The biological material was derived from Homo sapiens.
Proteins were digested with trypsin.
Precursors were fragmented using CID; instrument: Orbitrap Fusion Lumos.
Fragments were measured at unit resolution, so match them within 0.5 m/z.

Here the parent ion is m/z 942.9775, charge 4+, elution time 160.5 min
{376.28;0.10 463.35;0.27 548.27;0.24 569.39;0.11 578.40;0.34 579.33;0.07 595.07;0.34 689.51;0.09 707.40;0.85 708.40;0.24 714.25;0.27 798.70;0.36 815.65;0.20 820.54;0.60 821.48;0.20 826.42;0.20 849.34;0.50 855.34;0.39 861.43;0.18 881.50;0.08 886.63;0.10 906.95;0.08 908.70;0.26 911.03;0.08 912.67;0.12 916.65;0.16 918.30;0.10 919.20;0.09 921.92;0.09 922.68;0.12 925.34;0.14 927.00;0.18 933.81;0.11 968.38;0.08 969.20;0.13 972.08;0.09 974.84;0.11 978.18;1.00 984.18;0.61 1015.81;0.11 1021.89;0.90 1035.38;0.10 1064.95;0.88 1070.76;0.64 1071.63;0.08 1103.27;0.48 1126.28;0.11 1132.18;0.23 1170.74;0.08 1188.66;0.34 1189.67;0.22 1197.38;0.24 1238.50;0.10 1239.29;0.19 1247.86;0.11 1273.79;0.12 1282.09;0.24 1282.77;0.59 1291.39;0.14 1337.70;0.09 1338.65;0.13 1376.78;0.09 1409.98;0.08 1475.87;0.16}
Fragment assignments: 376.28 [y1]; 463.35 [y2]; 578.40 [y3]; 707.40 [y4]; 820.54 [y5]; 1188.66 [y9]; 595.07 [y9²⁺]; 1376.78 [y11]; 1475.87 [y12]; 815.65 [y14²⁺]; 908.70 [b13²⁺]; 1070.76 [b16²⁺]; 1197.38 [b19²⁺]; 798.70 [b19³⁺]; 1247.86 [b20²⁺]; 1291.39 [b21²⁺]; 912.67 [b23³⁺]; 984.18 [b25³⁺]; 1064.95 [b27³⁺]; 1132.18 [b29³⁺]; 916.65 [y6-NH3]; 1170.74 [y9-H2O]; 968.38 [y17-H2O²⁺]; 569.39 [b3-H3PO4]; 1021.89 [b26³⁺ or b16-H3PO4²⁺]; 579.33 [y3 isotope]; 708.40 [y4 isotope]; 821.48 [y5 isotope]; 1189.67 [y9 isotope]
Rank 1: [+229.1629]-RNS[+79.9663]PM[+15.9949]AQTPPC[+57.0215]HLPNIPGVTSPGTLIEDSK[+229.1629] - very low; [+229.1629]-RNSPM[+15.9949]AQT[+79.9663]PPC[+57.0215]HLPNIPGVTSPGTLIEDSK[+229.1629] - very low; [+229.1629]-RNSPM[+15.9949]AQTPPC[+57.0215]HLPNIPGVTS[+79.9663]PGTLIEDSK[+229.1629] - very low
The doubt is over which residue is modified.